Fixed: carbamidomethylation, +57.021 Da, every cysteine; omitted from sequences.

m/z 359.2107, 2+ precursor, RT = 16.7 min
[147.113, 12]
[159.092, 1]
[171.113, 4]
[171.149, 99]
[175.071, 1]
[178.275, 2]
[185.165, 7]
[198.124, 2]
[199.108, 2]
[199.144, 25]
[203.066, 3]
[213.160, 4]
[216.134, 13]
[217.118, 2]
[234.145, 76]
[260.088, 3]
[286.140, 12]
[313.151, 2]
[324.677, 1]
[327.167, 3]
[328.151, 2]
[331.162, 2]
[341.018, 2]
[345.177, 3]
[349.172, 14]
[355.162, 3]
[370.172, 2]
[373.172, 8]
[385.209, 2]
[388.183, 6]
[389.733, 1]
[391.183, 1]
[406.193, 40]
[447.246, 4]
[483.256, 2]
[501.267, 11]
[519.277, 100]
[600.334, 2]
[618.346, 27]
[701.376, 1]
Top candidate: VVLGDSK (confident, 99%)
Modifications: none; Theoretical neutral mass: 716.4069 Da; Precursor error: -0.0 ppm; Intensity explained: 93%; Cleavages seen: 6 of 6; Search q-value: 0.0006; Measured neutral mass: 716.407 Da; Residues whose order the peaks leave open: none
Fragment assignments: {"y1": 147.113, "int. LG": 171.113, "a2": 171.149, "int. DS-CO": 175.071, "int. VL-CO": 185.165, "b2": 199.144, "int. DS": 203.066, "int. VL": 213.160, "y2-H2O": 216.134, "y2-NH3": 217.118, "y2": 234.145, "int. GDS": 260.088, "int. LGD": 286.140, "y3-H2O": 331.162, "y3": 349.172, "int. LGDS": 373.172, "int. VLGD": 385.209, "y4-H2O": 388.183, "y4": 406.193, "y5-H2O": 501.267, "y5": 519.277, "y6-H2O": 600.334, "y6": 618.346}

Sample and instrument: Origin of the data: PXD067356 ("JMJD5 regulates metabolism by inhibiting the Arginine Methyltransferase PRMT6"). Organisms in this study: Homo sapiens and Mus musculus. The study asks how the dioxygenase JMJD5 acts on its targets and identifies arginine hydroxylation of ISY1, which then inhibits PRMT6. These runs analyse ISY1 in the presence of wild-type or catalytically dead JMJD5, in triplicate, presumably to detect the JMJD5-dependent hydroxylation. Sample conditions: genotype: JMJD5 catalytically dead mutant. The digesting enzyme was trypsin. These are HCD spectra acquired on Orbitrap Fusion Lumos.